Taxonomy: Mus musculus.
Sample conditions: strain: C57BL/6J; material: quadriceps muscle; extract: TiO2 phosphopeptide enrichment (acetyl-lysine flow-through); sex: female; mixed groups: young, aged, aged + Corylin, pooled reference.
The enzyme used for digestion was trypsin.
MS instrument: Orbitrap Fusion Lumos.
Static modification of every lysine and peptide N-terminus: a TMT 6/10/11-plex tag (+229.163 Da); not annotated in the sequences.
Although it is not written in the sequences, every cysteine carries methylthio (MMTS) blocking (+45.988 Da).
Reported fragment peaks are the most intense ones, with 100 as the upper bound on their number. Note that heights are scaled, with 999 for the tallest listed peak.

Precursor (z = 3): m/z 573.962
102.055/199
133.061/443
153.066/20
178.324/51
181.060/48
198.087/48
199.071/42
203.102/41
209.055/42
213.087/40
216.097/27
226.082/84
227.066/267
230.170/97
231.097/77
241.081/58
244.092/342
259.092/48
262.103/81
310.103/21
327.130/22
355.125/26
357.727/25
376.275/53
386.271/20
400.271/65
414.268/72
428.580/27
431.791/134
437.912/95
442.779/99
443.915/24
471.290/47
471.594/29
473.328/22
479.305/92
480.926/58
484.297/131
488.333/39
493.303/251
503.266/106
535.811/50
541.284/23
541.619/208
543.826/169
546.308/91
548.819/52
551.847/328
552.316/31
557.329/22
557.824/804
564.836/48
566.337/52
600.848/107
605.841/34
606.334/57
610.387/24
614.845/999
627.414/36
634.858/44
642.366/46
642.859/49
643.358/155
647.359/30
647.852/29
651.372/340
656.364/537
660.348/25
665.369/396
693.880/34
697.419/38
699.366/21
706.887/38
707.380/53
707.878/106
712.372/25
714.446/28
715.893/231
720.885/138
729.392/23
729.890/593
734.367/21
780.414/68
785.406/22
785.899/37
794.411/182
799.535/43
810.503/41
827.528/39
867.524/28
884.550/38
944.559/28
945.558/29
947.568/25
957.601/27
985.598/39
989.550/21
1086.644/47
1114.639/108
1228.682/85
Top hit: RLQSIGTENTEEN
Conf.: very high
Other candidates: none close
Mods: only the fixed ones
Chemical formula: C67[13C]4H119N20[15N]O28
Bond coverage: 11 of 12
Cleavage: one end was not made by the enzyme
Stretches of unproven order: L2-Q3
Identified fragments: 102.055 is imm. E, 133.061 is y1, 198.087 is QS-H2O internal, 203.102 is TE-CO internal, 213.087 is TE-H2O internal, 216.097 is QS internal, 230.170 is cleaved tag, 231.097 is TE internal, 241.081 is EE-H2O internal, 244.092 is y2-H2O, 259.092 is EE internal, 262.103 is y2, 357.727 is b4^2+, 386.271 is b1, 414.268 is b5^2+, 442.779 is b6^2+, 484.297 is b7-H2O^2+, 493.303 is b7^2+, 548.819 is b8-H2O^2+, 557.824 is b8^2+, 605.841 is b9-H2O^2+, 606.334 is b9-NH3^2+, 610.387 is b3-NH3, 614.845 is b9^2+, 627.414 is b3, 656.364 is b10-H2O^2+, 665.369 is b10^2+, 697.419 is b4-NH3, 714.446 is b4, 720.885 is b11-H2O^2+, 729.890 is b11^2+, 785.406 is b12-H2O^2+, 785.899 is b12-NH3^2+, 794.411 is b12^2+, 799.535 is a5, 810.503 is b5-NH3, 827.528 is b5, 867.524 is b6-NH3, 884.550 is b6, 957.601 is a7, 985.598 is b7, 1086.644 is a8, 1114.639 is b8, 1228.682 is b9